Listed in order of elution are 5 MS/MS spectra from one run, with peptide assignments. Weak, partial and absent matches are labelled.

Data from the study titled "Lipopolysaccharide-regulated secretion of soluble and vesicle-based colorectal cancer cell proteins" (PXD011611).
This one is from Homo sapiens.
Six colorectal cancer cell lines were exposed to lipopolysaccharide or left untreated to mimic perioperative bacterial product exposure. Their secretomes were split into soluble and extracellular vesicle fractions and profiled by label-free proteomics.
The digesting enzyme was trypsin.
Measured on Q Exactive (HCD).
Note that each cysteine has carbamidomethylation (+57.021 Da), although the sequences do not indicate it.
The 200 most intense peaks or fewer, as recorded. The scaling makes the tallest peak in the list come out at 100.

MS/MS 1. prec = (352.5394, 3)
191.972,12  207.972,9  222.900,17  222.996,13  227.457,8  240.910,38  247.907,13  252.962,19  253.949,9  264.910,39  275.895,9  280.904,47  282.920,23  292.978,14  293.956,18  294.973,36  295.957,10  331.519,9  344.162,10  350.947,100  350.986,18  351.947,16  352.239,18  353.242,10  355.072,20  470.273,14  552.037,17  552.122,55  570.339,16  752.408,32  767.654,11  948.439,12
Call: unidentified

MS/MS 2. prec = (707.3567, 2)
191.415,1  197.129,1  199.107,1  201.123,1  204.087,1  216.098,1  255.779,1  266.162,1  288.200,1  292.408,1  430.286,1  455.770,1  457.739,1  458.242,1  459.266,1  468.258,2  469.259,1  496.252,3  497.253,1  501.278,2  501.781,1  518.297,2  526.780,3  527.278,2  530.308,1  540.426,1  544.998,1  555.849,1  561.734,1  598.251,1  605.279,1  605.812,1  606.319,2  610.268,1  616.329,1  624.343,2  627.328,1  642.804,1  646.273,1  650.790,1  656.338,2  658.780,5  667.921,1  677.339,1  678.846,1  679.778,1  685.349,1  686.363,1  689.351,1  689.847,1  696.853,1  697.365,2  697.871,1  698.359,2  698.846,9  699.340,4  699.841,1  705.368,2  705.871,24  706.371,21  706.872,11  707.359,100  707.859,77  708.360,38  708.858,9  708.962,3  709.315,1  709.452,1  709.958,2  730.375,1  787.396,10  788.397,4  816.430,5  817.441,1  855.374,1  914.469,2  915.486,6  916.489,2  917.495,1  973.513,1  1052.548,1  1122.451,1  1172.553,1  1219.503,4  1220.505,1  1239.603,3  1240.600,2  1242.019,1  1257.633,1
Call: no reliable match
A peptide near this m/z would explain some peaks: VTSAHKGPDETLR (2+), giving b2 at 201.123, b5 at 496.252, y4 at 518.297, b6 at 624.343, y6 at 730.375, y7 at 787.396, y8 at 915.486, y9 at 1052.548

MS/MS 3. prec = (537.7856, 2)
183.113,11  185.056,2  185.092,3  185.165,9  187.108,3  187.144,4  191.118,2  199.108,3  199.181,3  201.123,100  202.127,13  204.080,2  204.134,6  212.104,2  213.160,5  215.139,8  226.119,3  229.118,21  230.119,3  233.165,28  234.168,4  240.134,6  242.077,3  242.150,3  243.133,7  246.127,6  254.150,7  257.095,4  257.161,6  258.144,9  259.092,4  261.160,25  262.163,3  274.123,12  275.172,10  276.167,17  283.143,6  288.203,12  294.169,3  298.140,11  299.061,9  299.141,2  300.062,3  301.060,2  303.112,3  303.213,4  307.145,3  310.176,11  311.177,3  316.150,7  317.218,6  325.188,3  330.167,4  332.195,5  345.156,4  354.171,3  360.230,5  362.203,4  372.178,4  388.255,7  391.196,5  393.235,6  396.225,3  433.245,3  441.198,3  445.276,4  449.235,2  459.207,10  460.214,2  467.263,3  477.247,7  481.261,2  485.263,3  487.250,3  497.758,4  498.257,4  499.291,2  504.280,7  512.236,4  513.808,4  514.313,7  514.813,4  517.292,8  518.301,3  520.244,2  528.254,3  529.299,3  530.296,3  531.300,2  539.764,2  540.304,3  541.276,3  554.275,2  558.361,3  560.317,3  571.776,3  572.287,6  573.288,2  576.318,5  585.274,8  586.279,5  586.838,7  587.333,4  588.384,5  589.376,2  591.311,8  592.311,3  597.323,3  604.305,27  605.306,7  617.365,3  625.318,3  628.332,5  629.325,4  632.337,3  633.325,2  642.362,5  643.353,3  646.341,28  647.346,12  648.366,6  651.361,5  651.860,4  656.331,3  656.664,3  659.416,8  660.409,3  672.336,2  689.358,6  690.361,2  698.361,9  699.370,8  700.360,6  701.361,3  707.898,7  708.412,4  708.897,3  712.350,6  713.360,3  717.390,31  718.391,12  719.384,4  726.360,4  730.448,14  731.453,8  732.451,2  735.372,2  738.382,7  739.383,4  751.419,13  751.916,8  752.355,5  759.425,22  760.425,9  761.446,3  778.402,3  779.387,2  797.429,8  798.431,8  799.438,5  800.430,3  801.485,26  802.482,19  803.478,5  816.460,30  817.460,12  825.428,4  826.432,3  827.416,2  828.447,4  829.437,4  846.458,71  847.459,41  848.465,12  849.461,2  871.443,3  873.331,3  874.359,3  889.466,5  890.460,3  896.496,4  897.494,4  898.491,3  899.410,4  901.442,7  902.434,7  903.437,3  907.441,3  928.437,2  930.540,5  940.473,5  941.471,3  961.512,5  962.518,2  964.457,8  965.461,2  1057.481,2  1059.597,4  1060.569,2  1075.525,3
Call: DLSLEEIQK [90%]
Chemical formula: C46H79N11O18
Precursor mass error: -3.5 ppm
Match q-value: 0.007
Stretches of unproven order: D1-L2, Q8-K9
Fragment annotation: y2 at 275.172, y3 at 388.255, y5 at 646.341, y6 at 759.425, y7 at 846.458, b2 at 229.118, b3 at 316.150, y2-H2O at 257.161, y2-NH3 at 258.144, y4-H2O at 499.291, y5-H2O at 628.332, y7-H2O at 828.447, y7-NH3 at 829.437, b3-H2O at 298.140, a2 at 201.123, SLE internal at 330.167, LEE internal at 372.178, SLEE internal at 459.207, LEEI internal at 485.263, a2 13C at 202.127, b3-H2O 13C at 299.141, SLEE internal 13C at 460.214, y5 13C at 647.346, y6 13C at 760.425, y7 13C at 847.459, y7 13C2 at 848.465, y7 13C3 at 849.461
Further peaks fit a co-eluting peptide: TAYFSLDTR (2+), giving y2 at 276.167, y3 at 391.196, y4 at 504.280, y5 at 591.311, y6 at 738.382, b8 at 899.410, y7 at 901.442

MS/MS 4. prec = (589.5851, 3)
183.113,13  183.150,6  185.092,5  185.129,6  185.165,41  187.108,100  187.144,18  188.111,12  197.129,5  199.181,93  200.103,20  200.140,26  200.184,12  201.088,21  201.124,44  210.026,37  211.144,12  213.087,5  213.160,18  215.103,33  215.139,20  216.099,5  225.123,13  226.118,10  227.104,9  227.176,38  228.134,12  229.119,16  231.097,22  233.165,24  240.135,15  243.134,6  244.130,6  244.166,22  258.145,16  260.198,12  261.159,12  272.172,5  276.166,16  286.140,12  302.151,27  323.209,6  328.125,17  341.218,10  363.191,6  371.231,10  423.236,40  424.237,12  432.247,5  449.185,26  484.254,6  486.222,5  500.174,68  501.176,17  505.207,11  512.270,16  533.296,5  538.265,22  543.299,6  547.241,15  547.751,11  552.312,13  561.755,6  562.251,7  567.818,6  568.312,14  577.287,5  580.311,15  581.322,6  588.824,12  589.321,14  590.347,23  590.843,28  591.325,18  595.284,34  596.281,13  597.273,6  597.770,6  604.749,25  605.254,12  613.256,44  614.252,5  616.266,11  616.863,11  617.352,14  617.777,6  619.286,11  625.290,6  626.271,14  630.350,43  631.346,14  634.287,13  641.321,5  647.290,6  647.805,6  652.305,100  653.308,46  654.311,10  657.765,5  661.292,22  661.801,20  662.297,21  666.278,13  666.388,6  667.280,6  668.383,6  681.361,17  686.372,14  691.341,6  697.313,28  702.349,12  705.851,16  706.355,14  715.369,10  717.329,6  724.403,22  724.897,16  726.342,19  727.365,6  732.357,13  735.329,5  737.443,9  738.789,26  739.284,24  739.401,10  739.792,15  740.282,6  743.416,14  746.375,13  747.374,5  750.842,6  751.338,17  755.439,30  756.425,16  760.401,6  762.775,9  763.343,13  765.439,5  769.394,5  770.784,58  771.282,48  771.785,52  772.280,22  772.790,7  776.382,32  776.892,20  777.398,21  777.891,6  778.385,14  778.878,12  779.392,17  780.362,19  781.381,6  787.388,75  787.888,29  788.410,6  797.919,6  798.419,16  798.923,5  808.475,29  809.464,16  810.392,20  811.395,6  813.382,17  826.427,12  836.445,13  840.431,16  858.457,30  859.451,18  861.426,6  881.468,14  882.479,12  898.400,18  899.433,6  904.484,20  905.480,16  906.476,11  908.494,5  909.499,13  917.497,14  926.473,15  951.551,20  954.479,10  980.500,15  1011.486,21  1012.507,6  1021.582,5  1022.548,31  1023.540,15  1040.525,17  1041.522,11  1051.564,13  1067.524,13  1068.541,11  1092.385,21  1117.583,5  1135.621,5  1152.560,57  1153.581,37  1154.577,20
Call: no reliable match
A peptide near this m/z would explain some peaks: DVAEAKPELSLLGDGDH (3+), giving b2 at 215.103, b3 at 286.140, y3 at 328.125, b5 at 486.222, y5 at 500.174, y6 at 613.256, y7 at 726.342, b10 at 1040.525, y11 at 1152.560

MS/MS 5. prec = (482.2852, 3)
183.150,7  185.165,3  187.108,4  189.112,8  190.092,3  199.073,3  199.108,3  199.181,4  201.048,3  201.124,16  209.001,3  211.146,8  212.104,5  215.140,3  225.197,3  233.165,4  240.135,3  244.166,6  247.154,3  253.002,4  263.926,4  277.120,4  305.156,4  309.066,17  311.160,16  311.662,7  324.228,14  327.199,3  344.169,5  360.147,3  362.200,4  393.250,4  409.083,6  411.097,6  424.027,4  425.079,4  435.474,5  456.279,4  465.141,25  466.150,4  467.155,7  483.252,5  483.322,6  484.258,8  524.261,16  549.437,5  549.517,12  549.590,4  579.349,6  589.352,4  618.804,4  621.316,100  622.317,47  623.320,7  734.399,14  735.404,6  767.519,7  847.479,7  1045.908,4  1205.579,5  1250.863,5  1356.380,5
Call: no peptide assigned